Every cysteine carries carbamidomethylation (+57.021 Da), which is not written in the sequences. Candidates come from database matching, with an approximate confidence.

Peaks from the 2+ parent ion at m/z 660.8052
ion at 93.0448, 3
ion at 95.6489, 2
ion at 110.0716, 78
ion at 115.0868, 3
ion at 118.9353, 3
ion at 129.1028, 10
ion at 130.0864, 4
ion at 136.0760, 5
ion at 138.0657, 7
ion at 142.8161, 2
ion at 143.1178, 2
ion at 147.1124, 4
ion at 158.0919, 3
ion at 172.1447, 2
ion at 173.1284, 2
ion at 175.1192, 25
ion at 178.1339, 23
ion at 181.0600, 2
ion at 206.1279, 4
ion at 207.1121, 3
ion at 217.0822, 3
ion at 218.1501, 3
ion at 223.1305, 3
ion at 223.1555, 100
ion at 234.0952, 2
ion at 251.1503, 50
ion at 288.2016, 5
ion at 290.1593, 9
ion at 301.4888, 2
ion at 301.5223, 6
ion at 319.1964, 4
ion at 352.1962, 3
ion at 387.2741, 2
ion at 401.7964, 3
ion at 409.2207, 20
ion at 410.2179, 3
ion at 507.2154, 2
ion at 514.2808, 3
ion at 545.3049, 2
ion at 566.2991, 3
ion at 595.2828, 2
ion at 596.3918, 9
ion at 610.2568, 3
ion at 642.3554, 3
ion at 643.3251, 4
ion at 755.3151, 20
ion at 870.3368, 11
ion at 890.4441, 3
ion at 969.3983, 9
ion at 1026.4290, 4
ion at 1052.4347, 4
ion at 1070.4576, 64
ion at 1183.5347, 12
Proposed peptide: HITVDCADAYR (99%)
Modified residues: only the fixed ones
Formula: C55H85N17O19S
Precursor error: +2.3 ppm
Backbone bonds with an ion: 8 of 10
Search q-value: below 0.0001
Precursor neutral mass: 1319.596 Da
Order not fixed by the main ion series: A7-D8, A9-Y10
Interpreted peaks: {"110.07": "imm H", "136.08": "imm Y", "158.09": "y1-17", "175.12": "y1", "223.16": "a2", "251.15": "b2", "352.20": "b3", "409.22": "y3", "507.22": "y4-17", "566.30": "b5", "595.28": "y5", "755.32": "y6", "870.34": "y7", "969.40": "y8", "1052.43": "y9-18", "1070.46": "y9", "1183.53": "y10"}

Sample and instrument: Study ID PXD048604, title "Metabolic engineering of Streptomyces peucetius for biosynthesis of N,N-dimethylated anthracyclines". The origin of the sample is Streptomyces peucetius subsp. caesius. The peptides come from proteins digested with trypsin. Spectra from Q Exactive HF, fragmentation method HCD.